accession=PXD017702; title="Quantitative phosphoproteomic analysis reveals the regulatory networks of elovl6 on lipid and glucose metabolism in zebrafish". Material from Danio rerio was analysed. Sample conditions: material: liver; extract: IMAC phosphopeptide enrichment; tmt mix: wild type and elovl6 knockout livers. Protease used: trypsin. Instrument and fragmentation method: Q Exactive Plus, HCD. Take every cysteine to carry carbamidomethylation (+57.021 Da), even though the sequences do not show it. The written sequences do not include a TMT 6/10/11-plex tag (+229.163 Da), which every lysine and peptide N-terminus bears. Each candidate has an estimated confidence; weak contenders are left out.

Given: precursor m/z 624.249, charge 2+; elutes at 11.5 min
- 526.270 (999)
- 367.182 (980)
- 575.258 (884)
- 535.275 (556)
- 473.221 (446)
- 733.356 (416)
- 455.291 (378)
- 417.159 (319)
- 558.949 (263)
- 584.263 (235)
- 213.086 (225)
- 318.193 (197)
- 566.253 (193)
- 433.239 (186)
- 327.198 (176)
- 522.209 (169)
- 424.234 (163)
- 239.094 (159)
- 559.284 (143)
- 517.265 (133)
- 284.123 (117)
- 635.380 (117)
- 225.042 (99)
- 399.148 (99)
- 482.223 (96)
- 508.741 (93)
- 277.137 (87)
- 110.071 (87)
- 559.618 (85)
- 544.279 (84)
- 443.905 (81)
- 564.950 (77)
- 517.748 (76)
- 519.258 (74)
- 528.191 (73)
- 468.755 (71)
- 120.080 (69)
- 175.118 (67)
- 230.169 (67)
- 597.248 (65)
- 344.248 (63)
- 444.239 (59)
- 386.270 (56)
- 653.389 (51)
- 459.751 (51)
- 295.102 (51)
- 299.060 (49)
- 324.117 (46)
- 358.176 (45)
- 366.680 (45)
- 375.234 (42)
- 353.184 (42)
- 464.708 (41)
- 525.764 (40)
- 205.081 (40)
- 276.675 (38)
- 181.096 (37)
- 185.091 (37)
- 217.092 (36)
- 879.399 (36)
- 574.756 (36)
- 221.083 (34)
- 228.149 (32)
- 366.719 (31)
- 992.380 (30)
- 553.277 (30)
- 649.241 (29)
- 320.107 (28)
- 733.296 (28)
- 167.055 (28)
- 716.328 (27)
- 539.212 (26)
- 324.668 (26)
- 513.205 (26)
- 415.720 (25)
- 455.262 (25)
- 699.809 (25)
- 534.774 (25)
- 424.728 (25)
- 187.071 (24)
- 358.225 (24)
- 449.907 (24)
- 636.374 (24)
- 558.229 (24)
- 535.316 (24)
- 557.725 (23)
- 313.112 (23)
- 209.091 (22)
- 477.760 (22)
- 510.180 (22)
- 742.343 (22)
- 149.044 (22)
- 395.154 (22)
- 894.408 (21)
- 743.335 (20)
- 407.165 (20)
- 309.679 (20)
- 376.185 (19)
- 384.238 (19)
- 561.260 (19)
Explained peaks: 187.071 is y2-H2O, 205.081 is y2, 230.169 is intact tag, 284.123 is int(PDA), 320.107 is y3, 367.182 is b4-H3PO4++, 386.270 is b1, 399.148 is y4-H2O, 407.165 is b4-H2O++, 417.159 is y4, 455.291 is b2-H3PO4, 473.221 is b6-H3PO4++, 508.741 is b7-H3PO4++, 513.205 is b6-H2O++, 522.209 is b6++, 557.725 is b7++, 558.229 is b7++ M+1, 575.258 is precursor-H3PO4++, 597.248 is y6-H3PO4, 733.356 is b4-H3PO4
Top hit: RS[Phospho]PT[Phospho]PDAD (very strong)
PTMs: phosphorylation on S2 and phosphorylation on T4; Elemental formula: C42[13C]4H77N12[15N]O23P2; Matched intensity: 40%; Protein match: Serine and arginine rich splicing factor 7a isoform X1 (srsf7a, Q6P0K2); Organism: Danio rerio; Neutral mass: 1246.483 Da; Residues the ladder does not order: S2-T4